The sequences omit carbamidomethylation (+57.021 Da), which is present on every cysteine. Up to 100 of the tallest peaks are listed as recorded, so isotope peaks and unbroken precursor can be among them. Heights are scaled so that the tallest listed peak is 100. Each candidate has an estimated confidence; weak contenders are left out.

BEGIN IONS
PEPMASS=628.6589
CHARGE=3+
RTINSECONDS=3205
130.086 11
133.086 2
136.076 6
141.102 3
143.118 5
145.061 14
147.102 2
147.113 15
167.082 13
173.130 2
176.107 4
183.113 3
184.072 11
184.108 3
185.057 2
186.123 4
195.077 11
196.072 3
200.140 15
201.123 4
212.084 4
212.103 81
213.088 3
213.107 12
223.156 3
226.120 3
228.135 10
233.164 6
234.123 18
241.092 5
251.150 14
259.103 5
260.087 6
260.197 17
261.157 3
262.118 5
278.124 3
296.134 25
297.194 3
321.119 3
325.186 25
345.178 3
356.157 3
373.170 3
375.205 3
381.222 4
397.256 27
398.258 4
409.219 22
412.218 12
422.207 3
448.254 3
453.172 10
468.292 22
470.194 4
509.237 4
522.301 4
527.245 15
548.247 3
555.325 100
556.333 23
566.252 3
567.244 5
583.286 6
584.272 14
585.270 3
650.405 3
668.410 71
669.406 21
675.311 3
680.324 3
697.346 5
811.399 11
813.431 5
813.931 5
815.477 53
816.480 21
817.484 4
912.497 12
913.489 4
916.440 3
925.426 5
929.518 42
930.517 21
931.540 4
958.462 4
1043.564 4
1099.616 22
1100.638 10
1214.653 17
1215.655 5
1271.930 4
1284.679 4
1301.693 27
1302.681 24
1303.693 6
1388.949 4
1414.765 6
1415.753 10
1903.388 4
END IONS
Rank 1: GSNPNLSDGLNFLSAHLK (prob. 0.99)
Calculated mass: 1882.9537 Da
Explained intensity: 85%
Backbone bonds with an ion: 15 of 17
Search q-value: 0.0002
Species: Helicobacter pylori
Precursor neutral mass: 1882.955 Da
Ions assigned:
- 555.325: y5
- 212.103: int. NP
- 668.410: y6
- 815.477: y7
- 929.518: y8
- 1301.693: y12
- 397.256: y3
- 296.134: int. SAH
- 325.186: int. PNL
- 1302.681: y12 isotope
- 556.333: y5 isotope
- 1099.616: y10
- 468.292: y4
- 409.219: int. LSAH
- 930.517: y8 isotope
- 669.406: y6 isotope
- 816.480: y7 isotope
- 234.123: int. NF-CO
- 260.197: y2
- 1214.653: y11
- 147.113: y1
- 200.140: int. NL-CO
- 527.245: int. PNLSD
- 145.061: b2
- 584.272: int. PNLSDG
- 251.150: int. HL
- 412.218: int. PNLS
- 912.497: y8-NH3
- 213.107: int. NP isotope
- 130.086: y1-NH3
- 453.172: b5-NH3
- 228.135: int. NL
- 1100.638: y10 isotope
- 1415.753: y13 isotope
- 260.087: int. SDG
- 1303.693: y12 2nd isotope
- 583.286: b6
- 1414.765: y13
- 233.164: int. FL-CO
- 262.118: int. NF
- 241.092: b3-H2O
- 259.103: b3
- 1215.655: y11 isotope
- 813.931: y15++ isotope
- 813.431: y15++
- 817.484: y7 2nd isotope
- 201.123: int. LS
- 398.258: y3 isotope
- 470.194: b5
- 913.489: y8-NH3 isotope
- 184.108: int. NP-CO
- 585.270: int. PNLSDG isotope
- 650.405: y6-H2O
- 373.170: int. LSDG
- 278.124: int. SAH-H2O
- 356.157: b4
- 261.157: int. FL
- 566.252: b6-NH3
- 375.205: int. LNF
- 183.113: int. LS-H2O
- 223.156: int. HL-CO
- 173.130: int. LS-CO

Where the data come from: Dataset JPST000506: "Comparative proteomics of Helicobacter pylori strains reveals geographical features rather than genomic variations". Conditions of this sample: organism: Helicobacter pylori. The peptides come from proteins digested with trypsin.